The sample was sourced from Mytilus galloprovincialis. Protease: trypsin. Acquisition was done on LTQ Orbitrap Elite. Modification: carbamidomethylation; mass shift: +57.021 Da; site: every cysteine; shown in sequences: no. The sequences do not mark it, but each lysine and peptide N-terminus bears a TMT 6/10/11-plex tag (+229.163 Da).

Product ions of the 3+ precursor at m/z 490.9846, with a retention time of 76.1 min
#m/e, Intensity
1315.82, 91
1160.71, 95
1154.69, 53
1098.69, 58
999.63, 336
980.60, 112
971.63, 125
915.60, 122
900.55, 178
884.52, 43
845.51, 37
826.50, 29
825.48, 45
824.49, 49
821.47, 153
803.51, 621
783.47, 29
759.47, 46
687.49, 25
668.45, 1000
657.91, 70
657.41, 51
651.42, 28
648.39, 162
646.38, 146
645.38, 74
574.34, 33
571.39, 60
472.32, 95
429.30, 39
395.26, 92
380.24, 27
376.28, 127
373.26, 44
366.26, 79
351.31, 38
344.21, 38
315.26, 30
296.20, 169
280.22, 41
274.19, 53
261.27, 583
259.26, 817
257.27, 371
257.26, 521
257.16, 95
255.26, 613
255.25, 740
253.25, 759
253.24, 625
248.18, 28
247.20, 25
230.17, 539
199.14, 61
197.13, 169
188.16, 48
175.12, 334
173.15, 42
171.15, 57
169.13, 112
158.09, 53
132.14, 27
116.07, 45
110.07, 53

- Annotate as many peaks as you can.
  175.12 → y1 +R
274.19 → y2 +V
373.26 → y3 +V
472.32 → y4 +V
571.39 → y5 +V
668.45 → y6 +P
783.47 → y7 +D
884.52 → y8 +T
803.51 → b3 +KTD
900.55 → b4 +P
999.63 → b5 +V
1098.69 → b6 +V
158.09 → y1-NH3
257.16 → y2-NH3
651.42 → y6-NH3
971.63 → a5
296.20 → internal PVV
395.26 → internal PVVV
230.17 → intact tag

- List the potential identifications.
  #1 KTDPVVVVR [0.99]

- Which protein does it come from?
  Uncharacterized protein (MGAL_10B038345, A0A8B6E769), residues 31 to 39.

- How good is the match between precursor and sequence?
  The theoretical m/z is 490.9851, which gives an error of -1.1 ppm.

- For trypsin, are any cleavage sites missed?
  Uncut after K1; total 1.